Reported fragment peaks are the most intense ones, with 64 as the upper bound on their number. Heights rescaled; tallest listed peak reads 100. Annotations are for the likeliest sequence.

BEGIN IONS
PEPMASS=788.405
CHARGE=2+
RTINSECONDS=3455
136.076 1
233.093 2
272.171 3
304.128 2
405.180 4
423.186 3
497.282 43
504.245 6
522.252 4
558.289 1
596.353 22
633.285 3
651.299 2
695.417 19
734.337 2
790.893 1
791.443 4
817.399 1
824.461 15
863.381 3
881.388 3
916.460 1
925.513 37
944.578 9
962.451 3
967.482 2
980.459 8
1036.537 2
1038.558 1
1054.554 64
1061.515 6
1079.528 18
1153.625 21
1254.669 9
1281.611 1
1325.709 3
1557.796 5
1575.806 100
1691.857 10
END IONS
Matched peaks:
mz,ion
136.076,imm Y
233.093,b2-H2O
272.171,y2
304.128,b3-H2O
405.180,b4-H2O
423.186,b4
497.282,y4
504.245,b5-H2O
522.252,b5
596.353,y5
633.285,b6-H2O
651.299,b6
695.417,y6
734.337,b7-H2O
824.461,y7
863.381,b8-H2O
881.388,b8
925.513,y8
962.451,b9-H2O
980.459,b9
1036.537,y9-H2O
1054.554,y9
1061.515,b10-H2O
1079.528,b10
1153.625,y10
1254.669,y11
1325.709,y12
1575.806,parent
Likeliest peptide: YSATVETEVVPQPR
Reliability: high, 99%
Other candidates: none found
Modifications: none
Calculated mass: 1574.7940 Da
Explained intensity: 92%
Bonds covered: 10 of 13
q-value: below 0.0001

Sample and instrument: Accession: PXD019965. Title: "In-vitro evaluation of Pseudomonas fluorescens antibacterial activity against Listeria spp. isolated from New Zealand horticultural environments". Sample: Pseudomonas fluorescens. The sample: material: cells; medium: BHI broth; time: 24 h growth; extract: whole-cell lysate, tryptic digest. The protease used was trypsin. For these measurements the instrument was TripleTOF 6600.